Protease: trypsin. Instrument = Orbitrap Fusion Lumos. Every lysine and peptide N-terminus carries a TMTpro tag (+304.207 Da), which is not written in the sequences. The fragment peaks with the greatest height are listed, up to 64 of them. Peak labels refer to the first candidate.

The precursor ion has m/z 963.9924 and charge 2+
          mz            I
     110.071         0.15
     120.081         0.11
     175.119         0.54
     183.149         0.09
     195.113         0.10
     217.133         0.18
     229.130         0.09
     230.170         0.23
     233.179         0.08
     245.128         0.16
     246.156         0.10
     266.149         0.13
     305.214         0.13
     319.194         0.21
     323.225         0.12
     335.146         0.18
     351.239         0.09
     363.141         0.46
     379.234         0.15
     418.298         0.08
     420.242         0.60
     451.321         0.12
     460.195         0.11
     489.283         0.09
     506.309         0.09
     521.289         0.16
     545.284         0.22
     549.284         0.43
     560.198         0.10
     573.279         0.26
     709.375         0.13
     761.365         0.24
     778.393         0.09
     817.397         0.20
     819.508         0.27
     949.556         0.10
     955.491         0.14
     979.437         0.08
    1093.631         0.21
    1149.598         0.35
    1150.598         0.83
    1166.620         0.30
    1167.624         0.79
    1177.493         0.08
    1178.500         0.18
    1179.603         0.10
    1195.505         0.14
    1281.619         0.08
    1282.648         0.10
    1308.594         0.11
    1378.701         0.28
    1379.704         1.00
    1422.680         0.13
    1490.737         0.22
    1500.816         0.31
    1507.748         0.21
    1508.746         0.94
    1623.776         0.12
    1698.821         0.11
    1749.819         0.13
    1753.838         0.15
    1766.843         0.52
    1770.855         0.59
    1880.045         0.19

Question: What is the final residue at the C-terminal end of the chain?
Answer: Arginine (R).

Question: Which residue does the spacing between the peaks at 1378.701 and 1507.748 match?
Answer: The gap comes to 129.047. The residue that fits is glutamate (E), residue mass 129.043.

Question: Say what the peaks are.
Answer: 175.119 y1+ | 246.156 y2+ | 506.309 y4+ | 819.508 y7+ | 1166.620 y9+ | 1378.701 y11+ | 1507.748 y12+ | 420.242 b1+ | 549.284 b2+ | 761.365 b4+ | 979.437 b5+ | 1195.505 b7+ | 1308.594 b8+ | 229.130 y2-NH3+ | 489.283 y4-NH3+ | 1149.598 y9-NH3+ | 1177.493 b7-H2O+ | 521.289 a2+ | 560.198 internal EPDW(+31.99) | 120.081 imm(F) | 305.214 tag ion

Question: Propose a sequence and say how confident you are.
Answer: DEPDW(+31.99)ESLIFLAR - good

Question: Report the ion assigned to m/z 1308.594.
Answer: m/z 1308.594 is due to b8+, that is, the first 8 residues (DEPDWESL), charge 1+.

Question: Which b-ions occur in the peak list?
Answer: b1, b2, b4, b5, b7 and b8.

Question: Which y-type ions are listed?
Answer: y1, y2, y4, y7, y9, y11 and y12.